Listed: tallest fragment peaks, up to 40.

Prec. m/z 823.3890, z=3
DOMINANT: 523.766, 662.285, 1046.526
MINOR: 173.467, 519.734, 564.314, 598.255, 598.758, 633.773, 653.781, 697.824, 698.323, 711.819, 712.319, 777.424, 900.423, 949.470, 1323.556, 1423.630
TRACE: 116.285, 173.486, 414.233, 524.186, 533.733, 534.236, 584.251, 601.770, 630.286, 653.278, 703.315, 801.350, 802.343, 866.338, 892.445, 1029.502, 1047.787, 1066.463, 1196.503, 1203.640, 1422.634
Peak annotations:
* 564.314 = y(5)
* 777.424 = y(7)
* 892.445 = y(8)
* 949.470 = y(9)
* 1046.526 = y(10)
* 523.766 = y(10)++
* 866.338 = b(7)
* 1066.463 = b(9)
* 533.733 = b(9)++
* 598.255 = b(10)++
* 633.773 = b(11)++
* 1323.556 = b(12)
* 662.285 = b(12)++
* 1422.634 = b(13)
* 711.819 = b(13)++
* 1029.502 = y(10)-NH3
* 802.343 = b(7)-CH4SO
* 653.278 = b(12)-H2O++
* 534.236 = b(9)++ isotope
* 598.758 = b(10)++ isotope
* 653.781 = b(12)-H2O++ isotope
* 712.319 = b(13)++ isotope
* 1423.630 = b(13) isotope
Peptide candidates:
1) SVEM[+15.9949]HHESLEAGVPGDNVGFNVK [fairly high, 90%]
Modified residues: oxidation on M4; Formula: C105H162N30O37S; Calculated mass: 2467.1438 Da; Explained intensity: 81%; Bond coverage: 10 of 22; Neutral mass: 2467.145 Da; Residues whose order the peaks leave open: S1-E7, S8-L9, N17-V18, G19-K23

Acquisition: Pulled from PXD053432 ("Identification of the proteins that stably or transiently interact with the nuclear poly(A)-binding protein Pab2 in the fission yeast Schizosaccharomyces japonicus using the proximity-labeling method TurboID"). Sample species: Schizosaccharomyces japonicus. Digestion enzyme: trypsin. The mass spectrometer used was Orbitrap Fusion, with HCD as the fragmentation method.